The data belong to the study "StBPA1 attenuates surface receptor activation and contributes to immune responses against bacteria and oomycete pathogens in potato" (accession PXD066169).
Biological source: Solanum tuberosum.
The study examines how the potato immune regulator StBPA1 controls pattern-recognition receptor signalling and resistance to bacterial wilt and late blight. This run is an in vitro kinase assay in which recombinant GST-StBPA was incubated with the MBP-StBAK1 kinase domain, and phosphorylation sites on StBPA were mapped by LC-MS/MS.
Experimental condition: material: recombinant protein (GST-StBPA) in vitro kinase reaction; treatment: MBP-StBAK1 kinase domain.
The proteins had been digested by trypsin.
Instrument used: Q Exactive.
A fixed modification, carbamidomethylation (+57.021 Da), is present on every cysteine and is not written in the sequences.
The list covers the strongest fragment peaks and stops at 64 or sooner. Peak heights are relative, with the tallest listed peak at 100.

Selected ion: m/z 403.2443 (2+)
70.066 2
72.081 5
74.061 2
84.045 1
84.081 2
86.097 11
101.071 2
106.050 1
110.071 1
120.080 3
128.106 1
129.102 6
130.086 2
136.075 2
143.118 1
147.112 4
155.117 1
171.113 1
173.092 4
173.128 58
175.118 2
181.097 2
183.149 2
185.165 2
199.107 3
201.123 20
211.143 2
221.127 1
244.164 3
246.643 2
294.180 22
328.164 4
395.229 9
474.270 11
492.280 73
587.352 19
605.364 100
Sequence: TVLPTFK (0.99)
Chemical formula: C39H64N8O10
Error: -0.6 ppm
Observed mass: 804.474 Da
Order not fixed by the main ion series: T1-V2
Marked peaks:
mz,ion
147.112,y1 +K
294.180,y2 +F
395.229,y3 +T
492.280,y4 +P
246.643,y4^2
605.364,y5 +L
201.123,b2 +TV
129.102,y1-H2O
130.086,y1-NH3
474.270,y4-H2O
587.352,y5-H2O
74.061,a1
173.128,a2
171.113,int(PT-CO)
181.097,int(PT-H2O)
183.149,int(LP-CO)
199.107,int(PT)
211.143,int(LP)
70.066,imm P
72.081,imm V
84.081,imm K-NH3
86.097,imm L/I
120.080,imm F